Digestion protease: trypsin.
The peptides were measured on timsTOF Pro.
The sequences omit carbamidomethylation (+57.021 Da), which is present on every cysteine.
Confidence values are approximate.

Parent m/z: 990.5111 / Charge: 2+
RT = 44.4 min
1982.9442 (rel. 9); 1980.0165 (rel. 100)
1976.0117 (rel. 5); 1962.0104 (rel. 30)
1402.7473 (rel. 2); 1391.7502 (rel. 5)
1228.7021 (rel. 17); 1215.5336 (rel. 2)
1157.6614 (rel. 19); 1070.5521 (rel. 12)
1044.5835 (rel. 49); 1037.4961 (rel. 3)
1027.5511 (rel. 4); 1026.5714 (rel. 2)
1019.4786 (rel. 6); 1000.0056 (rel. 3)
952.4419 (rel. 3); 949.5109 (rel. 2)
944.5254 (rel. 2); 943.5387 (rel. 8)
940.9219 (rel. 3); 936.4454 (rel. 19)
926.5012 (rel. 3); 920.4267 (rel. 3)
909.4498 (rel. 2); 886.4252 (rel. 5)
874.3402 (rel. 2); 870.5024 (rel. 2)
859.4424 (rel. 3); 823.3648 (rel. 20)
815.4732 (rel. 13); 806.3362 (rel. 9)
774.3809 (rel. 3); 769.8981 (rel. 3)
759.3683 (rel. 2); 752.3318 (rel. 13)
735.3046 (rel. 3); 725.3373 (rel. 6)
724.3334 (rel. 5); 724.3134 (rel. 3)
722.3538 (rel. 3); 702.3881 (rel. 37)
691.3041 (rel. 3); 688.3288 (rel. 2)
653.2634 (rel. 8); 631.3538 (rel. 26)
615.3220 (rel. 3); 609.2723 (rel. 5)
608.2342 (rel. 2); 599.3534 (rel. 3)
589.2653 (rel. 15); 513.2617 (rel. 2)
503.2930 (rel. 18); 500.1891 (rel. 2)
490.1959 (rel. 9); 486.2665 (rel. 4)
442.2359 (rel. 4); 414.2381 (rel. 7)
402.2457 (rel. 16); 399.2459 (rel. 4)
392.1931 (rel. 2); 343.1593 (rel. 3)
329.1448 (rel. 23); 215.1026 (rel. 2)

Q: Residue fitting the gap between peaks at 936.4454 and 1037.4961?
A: Taking the difference yields 101.0507, in agreement with threonine (T), residue mass 101.0477.

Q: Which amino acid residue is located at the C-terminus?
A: R (arginine).

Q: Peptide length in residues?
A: It has 17 residues.

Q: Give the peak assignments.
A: 402.25 y3, 503.29 y4, 631.35 y5, 702.39 y6, 815.47 y7, 943.54 y8, 1044.58 y9, 1157.66 y10, 1228.70 y11, 1391.75 y12, 769.90 y13 2+, 215.10 b2, 329.14 b3, 589.27 b5, 752.33 b6, 823.36 b7, 936.45 b8, 1037.50 b9, 486.27 y4-NH3, 926.50 y8-NH3, 1026.57 y9-H2O, 1027.55 y9-NH3, 688.33 b6-CH4SO, 735.30 b6-NH3, 759.37 b7-CH4SO, 806.34 b7-NH3, 1019.48 b9-H2O, 724.33 a6, 1980.02 p, 343.16 DNL internal, 490.20 DNLM(+15.99) internal

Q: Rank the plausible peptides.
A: VDNLM(+15.99)YAITQLAQTNLR, 99%

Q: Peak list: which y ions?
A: y3, y4, y5, y6, y7, y8, y9, y10, y11, y12 and y13.